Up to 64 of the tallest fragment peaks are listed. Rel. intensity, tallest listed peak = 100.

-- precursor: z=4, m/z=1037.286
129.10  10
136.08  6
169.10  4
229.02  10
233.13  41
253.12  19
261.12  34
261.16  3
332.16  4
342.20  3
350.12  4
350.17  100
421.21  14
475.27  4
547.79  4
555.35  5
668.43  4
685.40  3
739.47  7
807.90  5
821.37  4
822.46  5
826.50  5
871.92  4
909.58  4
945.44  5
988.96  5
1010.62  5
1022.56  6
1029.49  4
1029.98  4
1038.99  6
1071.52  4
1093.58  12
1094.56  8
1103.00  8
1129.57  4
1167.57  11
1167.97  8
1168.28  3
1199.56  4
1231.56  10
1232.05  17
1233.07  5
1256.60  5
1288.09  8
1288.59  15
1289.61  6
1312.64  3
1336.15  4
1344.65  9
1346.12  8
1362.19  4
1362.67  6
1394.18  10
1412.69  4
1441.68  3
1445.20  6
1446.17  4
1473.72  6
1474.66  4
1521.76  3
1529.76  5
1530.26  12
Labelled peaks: y2 (253.12), y3 (350.17), y4 (421.21), b4 (475.27), b6 (685.40), b7 (822.46), b9 (1022.56), b10 (1093.58), b15^2 (871.92), b16^2 (945.44), b17^2 (988.96), b19^2 (1103.00), b21^2 (1231.56), b21^3 (821.37), b22^2 (1288.09), b23^2 (1344.65), b24^2 (1394.18), b27^2 (1529.76), y3-H2O (332.16), b18-H2O^2 (1029.49), b18-NH3^2 (1029.98), internal AP (169.10), internal PY-CO (233.13), internal PY (261.12), internal DLL (342.20), immonium Y (136.08), b22^2+i (1288.59), b27^2+i (1530.26)
Best candidate: KQFAPIHAEAPEFM[Oxidation]EM[Oxidation]SVEQEILVTGIKVVDLLAPYA
Posterior probability: 0.90
Elemental formula: C189H297N43O57S2
Monoisotopic mass: 4145.1105 Da
Protein match: ATP synthase F(1) complex subunit beta, mitochondrial (ATP5F1B, P06576)
Species: Homo sapiens
Order not shown by the fragments: K1-A4, P5-I6, A8-E9, P11-E15, V18-E19, Q20-E21, T25-I27, K28-L33, Y36-A37

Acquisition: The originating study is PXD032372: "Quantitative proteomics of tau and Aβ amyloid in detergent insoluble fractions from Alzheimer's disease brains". The sample under study is from Homo sapiens. The sample: material: frontal cortex; clinical group: Alzheimer's disease. Peptides were produced with Lys-N as the protease. Acquisition details: instrument Orbitrap Eclipse, fragmentation HCD.